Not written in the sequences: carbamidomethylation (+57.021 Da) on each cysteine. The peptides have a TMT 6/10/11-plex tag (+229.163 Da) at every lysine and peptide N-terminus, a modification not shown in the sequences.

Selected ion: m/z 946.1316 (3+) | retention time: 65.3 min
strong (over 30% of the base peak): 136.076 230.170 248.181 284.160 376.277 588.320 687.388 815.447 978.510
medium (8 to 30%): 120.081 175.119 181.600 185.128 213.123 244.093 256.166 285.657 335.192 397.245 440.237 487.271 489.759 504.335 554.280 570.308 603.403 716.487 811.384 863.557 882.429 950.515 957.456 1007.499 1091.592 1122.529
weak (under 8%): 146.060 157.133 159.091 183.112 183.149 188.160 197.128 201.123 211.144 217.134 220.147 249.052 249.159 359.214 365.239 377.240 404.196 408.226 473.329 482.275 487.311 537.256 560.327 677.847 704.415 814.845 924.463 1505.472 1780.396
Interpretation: EQTVQYILTMVDDM[Oxidation]LQENHQR (prob. 0.60); EQTVQYILTM[Oxidation]VDDMLQENHQR (prob. 0.40)
The fragments leave the site open.
From protein: V-type proton ATPase subunit H (Atp6v1h, A0A8I5ZWI2) | Protein's organism: Rattus norvegicus
Annotated peaks for the leading candidate: immonium Y at 136.08 | y1+ at 175.12 | cleaved tag at 230.17 | b1+ at 359.21 | y3+ at 440.24 | b2+ at 487.27 | y4-NH3+ at 537.26 | y4+ at 554.28 | a3+ at 560.33 | b3-H2O+ at 570.31 | b3+ at 588.32 | b4+ at 687.39 | y6+ at 811.38 | b5+ at 815.45 | y7+ at 924.46 | a6+ at 950.52 | b6+ at 978.51 | y8-CH4SO+ at 1007.50 | b7+ at 1091.59 | y9-CH4SO+ at 1122.53

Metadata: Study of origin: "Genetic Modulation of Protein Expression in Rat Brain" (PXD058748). Sample origin: Rattus norvegicus. Sample conditions: material: whole brain. Digestion of the proteins employed trypsin. Mass spectrometer Orbitrap Fusion, fragmentation HCD.